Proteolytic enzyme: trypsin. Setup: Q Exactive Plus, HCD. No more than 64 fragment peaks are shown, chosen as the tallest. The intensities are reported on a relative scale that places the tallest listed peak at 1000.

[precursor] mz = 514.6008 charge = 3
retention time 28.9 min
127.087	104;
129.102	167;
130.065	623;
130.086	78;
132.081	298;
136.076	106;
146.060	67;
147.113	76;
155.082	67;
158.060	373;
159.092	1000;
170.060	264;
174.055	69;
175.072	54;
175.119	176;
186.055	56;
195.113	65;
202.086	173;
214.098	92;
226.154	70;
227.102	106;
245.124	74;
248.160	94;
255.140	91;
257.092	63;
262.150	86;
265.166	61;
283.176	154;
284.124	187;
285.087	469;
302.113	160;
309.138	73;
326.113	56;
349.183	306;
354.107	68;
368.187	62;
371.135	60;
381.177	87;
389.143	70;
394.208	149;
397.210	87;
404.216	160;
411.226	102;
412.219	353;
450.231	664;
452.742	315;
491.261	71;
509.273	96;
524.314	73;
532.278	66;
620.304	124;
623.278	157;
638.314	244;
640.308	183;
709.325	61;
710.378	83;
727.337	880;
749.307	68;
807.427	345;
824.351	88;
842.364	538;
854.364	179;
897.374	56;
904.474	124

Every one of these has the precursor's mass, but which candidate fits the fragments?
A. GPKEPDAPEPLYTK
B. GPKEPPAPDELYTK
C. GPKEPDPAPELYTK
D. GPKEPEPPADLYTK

Choice D, GPKEPEPPADLYTK. Counting the matched b and y ions gives 9 for A, 9 for B, 9 for C and 16 for D.

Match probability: 99%
Ions assigned:
- 412.219: b4
- 807.427: y7
- 452.742: y8^2+
- 638.314: b6
- 284.124: internal-PAD
- 129.102: y1-H2O
- 404.216: y7^2+
- 283.176: b3
- 394.208: b4-H2O
- 904.474: y8
- 620.304: b6-H2O
- 136.076: Y immonium
- 127.087: a2
- 411.226: y3
- 509.273: b5
- 248.160: y2
- 255.140: b5^2+
- 381.177: internal-PPAD
- 397.210: internal-PADL
- 710.378: y6
- 130.086: y1-NH3
- 147.113: y1
- 524.314: y4
- 491.261: b5-H2O
- 155.082: b2
- 368.187: b7^2+
- 265.166: b3-H2O